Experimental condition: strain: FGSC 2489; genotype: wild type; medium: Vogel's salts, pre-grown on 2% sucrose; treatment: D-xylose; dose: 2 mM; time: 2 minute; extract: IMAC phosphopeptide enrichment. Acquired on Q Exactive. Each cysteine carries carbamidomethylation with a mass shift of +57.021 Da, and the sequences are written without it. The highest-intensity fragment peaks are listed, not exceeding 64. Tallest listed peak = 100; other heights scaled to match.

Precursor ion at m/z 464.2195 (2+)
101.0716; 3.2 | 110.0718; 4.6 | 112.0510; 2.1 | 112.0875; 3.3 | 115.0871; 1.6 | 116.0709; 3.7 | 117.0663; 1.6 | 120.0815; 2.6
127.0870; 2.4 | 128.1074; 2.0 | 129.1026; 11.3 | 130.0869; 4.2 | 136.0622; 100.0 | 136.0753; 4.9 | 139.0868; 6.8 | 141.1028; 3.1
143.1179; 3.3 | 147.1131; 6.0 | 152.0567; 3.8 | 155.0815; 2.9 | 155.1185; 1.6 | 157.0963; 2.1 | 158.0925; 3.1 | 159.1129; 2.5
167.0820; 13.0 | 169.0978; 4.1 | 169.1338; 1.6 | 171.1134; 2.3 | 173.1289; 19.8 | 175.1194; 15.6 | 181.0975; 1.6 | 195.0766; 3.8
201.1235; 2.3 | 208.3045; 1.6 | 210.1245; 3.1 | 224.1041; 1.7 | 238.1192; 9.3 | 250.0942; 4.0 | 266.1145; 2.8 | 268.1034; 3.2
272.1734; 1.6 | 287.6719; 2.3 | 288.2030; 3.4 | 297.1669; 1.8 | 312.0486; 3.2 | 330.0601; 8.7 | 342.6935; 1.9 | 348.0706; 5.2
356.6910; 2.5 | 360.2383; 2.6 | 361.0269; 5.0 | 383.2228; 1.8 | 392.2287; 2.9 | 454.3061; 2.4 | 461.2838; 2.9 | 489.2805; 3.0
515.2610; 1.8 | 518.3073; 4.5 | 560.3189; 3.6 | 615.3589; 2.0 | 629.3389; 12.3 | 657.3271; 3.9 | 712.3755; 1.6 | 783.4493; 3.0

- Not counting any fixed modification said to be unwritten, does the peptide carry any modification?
  Yes. Modification list: phosphorylation on S3.

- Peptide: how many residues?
  It contains 8 residues.

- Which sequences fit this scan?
  TVS[Phospho]ASNLR
Probability: 98%

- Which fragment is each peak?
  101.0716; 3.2 [?] | 110.0718; 4.6 [?] | 112.0510; 2.1 [?] | 112.0875; 3.3 [imm(R-17)] | 115.0871; 1.6 [?] | 116.0709; 3.7 [?] | 117.0663; 1.6 [?] | 120.0815; 2.6 [?]
127.0870; 2.4 [?] | 128.1074; 2.0 [?] | 129.1026; 11.3 [?] | 130.0869; 4.2 [?] | 136.0622; 100.0 [?] | 136.0753; 4.9 [?] | 139.0868; 6.8 [?] | 141.1028; 3.1 [?]
143.1179; 3.3 [?] | 147.1131; 6.0 [?] | 152.0567; 3.8 [?] | 155.0815; 2.9 [?] | 155.1185; 1.6 [?] | 157.0963; 2.1 [?] | 158.0925; 3.1 [y1-17] | 159.1129; 2.5 [?]
167.0820; 13.0 [?] | 169.0978; 4.1 [?] | 169.1338; 1.6 [?] | 171.1134; 2.3 [?] | 173.1289; 19.8 [a2] | 175.1194; 15.6 [y1] | 181.0975; 1.6 [?] | 195.0766; 3.8 [?]
201.1235; 2.3 [b2] | 208.3045; 1.6 [?] | 210.1245; 3.1 [?] | 224.1041; 1.7 [?] | 238.1192; 9.3 [?] | 250.0942; 4.0 [?] | 266.1145; 2.8 [?] | 268.1034; 3.2 [?]
272.1734; 1.6 [?] | 287.6719; 2.3 [?] | 288.2030; 3.4 [y2] | 297.1669; 1.8 [?] | 312.0486; 3.2 [?] | 330.0601; 8.7 [?] | 342.6935; 1.9 [?] | 348.0706; 5.2 [?]
356.6910; 2.5 [?] | 360.2383; 2.6 [?] | 361.0269; 5.0 [?] | 383.2228; 1.8 [?] | 392.2287; 2.9 [?] | 454.3061; 2.4 [?] | 461.2838; 2.9 [?] | 489.2805; 3.0 [y4]
515.2610; 1.8 [?] | 518.3073; 4.5 [?] | 560.3189; 3.6 [y5] | 615.3589; 2.0 [?] | 629.3389; 12.3 [y6-98] | 657.3271; 3.9 [?] | 712.3755; 1.6 [?] | 783.4493; 3.0 [?]

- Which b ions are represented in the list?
  b2.

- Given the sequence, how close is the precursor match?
  Calculated m/z: 464.2184; error: +2.4 ppm.